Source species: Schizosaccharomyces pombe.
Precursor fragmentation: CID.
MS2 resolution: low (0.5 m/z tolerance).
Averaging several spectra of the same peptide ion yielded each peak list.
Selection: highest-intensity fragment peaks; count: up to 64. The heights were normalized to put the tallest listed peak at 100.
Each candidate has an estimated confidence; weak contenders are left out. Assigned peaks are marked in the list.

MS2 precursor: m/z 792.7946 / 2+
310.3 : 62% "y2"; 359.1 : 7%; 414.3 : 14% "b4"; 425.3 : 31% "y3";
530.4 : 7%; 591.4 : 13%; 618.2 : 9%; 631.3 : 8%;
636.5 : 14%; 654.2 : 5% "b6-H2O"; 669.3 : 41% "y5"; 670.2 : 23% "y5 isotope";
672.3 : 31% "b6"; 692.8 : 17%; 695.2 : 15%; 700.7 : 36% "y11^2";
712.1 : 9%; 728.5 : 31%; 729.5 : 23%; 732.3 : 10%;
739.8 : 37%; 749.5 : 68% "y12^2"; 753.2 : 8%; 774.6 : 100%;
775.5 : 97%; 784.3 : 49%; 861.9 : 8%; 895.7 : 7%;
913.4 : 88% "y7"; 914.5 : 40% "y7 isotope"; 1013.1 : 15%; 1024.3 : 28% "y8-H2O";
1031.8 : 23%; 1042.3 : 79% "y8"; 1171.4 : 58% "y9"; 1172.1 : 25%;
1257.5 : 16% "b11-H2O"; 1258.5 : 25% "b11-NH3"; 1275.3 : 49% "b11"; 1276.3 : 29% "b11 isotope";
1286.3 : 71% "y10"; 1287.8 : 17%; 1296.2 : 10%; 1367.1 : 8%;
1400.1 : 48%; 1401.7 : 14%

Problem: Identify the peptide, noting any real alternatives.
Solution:
  SPNDEEDEDEDYK (prob. 99%)